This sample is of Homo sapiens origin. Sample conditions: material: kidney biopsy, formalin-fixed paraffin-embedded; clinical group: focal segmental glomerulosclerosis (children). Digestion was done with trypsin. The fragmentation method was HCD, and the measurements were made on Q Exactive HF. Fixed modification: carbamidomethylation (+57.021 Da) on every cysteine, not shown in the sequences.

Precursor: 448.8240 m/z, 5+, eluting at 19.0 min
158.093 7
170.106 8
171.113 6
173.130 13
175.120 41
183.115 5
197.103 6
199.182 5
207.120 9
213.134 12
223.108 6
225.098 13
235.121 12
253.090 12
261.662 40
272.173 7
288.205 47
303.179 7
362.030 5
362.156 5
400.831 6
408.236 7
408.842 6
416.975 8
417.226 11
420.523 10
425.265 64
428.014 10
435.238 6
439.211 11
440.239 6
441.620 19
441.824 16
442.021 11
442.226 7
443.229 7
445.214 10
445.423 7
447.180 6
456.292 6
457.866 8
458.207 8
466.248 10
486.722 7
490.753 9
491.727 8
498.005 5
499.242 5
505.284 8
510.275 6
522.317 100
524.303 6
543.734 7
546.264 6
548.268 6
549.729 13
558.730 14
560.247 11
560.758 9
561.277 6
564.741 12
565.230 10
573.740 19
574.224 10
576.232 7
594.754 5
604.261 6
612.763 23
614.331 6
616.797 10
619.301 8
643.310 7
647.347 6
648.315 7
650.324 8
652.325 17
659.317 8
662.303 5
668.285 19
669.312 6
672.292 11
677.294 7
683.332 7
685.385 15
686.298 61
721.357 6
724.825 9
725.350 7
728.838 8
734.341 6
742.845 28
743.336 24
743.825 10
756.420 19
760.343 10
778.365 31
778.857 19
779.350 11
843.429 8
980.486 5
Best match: [Formyl]-SHHGEHERPEFIAYPHLR (leaning, 75%)
Interpreted peaks:
175.12 → y1+
288.21 → y2+
425.27 → y3+
213.13 → y3++
522.32 → y4+
261.66 → y4++
685.39 → y5+
756.42 → y6+
253.09 → b2+
447.18 → b4+
612.76 → b10++
408.84 → b10+++
686.30 → b11++
457.87 → b11+++
742.85 → b12++
778.37 → b13++
158.09 → y1-NH3+
408.24 → y3-NH3+
505.28 → y4-NH3+
604.26 → b10-NH3++
677.29 → b11-H2O++
734.34 → b12-NH3++
225.10 → a2+
362.16 → a3+
445.21 → p-H2O^5
445.42 → p-NH3^5
235.12 → internal PH
721.36 → internal PEFIAY